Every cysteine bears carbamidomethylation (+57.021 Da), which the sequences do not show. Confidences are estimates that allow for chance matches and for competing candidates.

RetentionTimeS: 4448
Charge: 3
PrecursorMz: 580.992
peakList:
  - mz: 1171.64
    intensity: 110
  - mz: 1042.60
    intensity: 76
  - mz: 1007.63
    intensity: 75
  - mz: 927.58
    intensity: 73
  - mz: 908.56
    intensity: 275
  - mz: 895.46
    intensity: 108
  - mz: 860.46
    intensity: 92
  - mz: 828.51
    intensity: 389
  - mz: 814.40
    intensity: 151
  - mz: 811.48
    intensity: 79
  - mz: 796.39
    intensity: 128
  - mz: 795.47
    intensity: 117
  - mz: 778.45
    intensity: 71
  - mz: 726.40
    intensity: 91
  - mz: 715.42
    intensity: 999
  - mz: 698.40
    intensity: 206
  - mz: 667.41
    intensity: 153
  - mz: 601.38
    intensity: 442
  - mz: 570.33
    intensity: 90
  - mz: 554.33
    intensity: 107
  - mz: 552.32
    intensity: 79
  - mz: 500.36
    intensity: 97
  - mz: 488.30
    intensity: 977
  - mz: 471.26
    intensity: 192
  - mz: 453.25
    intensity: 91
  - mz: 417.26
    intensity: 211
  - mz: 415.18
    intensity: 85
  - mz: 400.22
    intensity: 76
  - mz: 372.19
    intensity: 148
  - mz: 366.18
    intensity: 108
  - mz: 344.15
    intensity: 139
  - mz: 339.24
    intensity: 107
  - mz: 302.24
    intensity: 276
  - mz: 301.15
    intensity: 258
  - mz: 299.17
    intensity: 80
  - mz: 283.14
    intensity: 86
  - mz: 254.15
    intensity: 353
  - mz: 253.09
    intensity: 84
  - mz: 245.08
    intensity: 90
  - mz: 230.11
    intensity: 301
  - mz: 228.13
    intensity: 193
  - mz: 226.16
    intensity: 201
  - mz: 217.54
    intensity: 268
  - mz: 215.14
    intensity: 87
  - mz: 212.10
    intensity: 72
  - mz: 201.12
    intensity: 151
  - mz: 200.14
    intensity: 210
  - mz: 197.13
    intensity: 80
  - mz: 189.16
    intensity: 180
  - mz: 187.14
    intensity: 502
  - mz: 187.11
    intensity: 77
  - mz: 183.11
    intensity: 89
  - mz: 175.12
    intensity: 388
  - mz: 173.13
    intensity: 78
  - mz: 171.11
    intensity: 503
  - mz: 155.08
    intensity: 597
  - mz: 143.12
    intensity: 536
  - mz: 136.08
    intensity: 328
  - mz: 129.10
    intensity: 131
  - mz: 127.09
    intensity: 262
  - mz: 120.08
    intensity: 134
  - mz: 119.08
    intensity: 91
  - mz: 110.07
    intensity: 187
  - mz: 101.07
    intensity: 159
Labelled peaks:
m/z 175.12: y1+ +R
m/z 417.26: y2+ +K[GG]
m/z 488.30: y3+ +A
m/z 601.38: y4+ +I
m/z 715.42: y5+ +N
m/z 828.51: y6+ +L
m/z 927.58: y7+ +V
m/z 1042.60: y8+ +D
m/z 1171.64: y9+ +E
m/z 171.11: b2+ +VA
m/z 400.22: b4+ +TQ
m/z 471.26: b5+ +A
m/z 570.33: b6+ +V
m/z 814.40: b8+ +ED
m/z 698.40: y5-NH3+
m/z 811.48: y6-NH3+
m/z 726.40: y12-H2O++
m/z 254.15: b3-H2O+
m/z 453.25: b5-H2O+
m/z 552.32: b6-H2O+
m/z 796.39: b8-H2O+
m/z 895.46: b9-H2O+
m/z 143.12: a2+
m/z 200.14: internal LN-CO
m/z 212.10: internal TQ-H2O
m/z 228.13: internal LN
m/z 230.11: internal TQ
m/z 245.08: internal ED
m/z 283.14: internal ATQ-H2O
m/z 299.17: internal QAV
m/z 301.15: internal ATQ
m/z 344.15: internal VED
m/z 372.19: internal ATQA
m/z 415.18: internal AVED
m/z 101.07: Imm-Q
Candidate sequences:
#1 VATQAVEDVLNIAK[GG]R | confident, 99%
PTMs: a diglycine remnant of ubiquitin on K14
Chemical formula: C74H129N23O25
Theoretical neutral mass: 1739.9530 Da
Intensity explained: 62%
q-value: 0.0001
Taxon: Homo sapiens
Precursor neutral mass: 1739.954 Da

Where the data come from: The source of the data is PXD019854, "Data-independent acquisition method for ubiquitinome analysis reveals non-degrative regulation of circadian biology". The sample was taken from Homo sapiens. The study develops a data-independent acquisition workflow for antibody-enriched diGly (ubiquitin remnant) peptides and applies it to TNF signaling and the circadian ubiquitinome in human cell lines. The sample: strain: U2OS; material: cells; treatment: MG132 (proteasome inhibitor); dose: 10 µM; time: 4 h; medium: DMEM with 10% fetal bovine serum; extract: diGly (K-ε-GG) antibody enrichment; fraction: pool P2. The digestion used trypsin. Instrument and fragmentation method: Q Exactive, HCD.